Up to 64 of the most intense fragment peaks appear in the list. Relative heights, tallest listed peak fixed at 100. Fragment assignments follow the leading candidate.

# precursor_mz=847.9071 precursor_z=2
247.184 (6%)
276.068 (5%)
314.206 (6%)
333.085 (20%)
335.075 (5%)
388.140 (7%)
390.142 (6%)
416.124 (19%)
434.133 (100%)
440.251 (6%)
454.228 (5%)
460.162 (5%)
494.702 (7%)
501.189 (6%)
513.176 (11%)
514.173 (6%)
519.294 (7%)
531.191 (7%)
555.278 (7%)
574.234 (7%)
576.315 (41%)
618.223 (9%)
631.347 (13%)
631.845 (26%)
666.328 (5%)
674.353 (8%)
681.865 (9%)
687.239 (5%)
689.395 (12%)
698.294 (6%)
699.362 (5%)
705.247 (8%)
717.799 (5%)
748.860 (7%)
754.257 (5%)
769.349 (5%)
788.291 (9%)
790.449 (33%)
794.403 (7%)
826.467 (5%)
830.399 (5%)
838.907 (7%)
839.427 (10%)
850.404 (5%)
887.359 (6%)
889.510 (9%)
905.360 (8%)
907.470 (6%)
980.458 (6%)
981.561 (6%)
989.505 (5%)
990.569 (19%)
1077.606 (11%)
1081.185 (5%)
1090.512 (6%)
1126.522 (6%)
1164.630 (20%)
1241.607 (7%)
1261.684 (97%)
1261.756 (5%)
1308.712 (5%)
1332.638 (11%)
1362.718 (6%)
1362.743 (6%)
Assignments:
mz,ion
519.29,y4
576.32,y5
689.40,y6
790.45,y7
889.51,y8
990.57,y9
1077.61,y10
1164.63,y11
1261.68,y12
631.35,y12²⁺
1362.72,y13
681.87,y13²⁺
333.09,b3
434.13,b4
531.19,b5
618.22,b6
705.25,b7
905.36,b9
416.12,b4-H2O
513.18,b5-H2O
687.24,b7-H2O
788.29,b8-H2O
887.36,b9-H2O
838.91,parent-H2O²⁺
314.21,VTL internal
Peptide matches:
- C(cam)GDTPSSTVTLGC(cam)LVK [confident, 99%]
Calculated monoisotopic mass: 1693.8015 Da; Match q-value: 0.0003; Measured neutral mass: 1693.800 Da; Order not fixed by the main ion series: C1-D3, C13-K16

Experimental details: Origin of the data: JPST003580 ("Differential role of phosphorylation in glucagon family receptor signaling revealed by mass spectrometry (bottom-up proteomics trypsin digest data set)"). Biological source: Homo sapiens. The sample was digested using trypsin.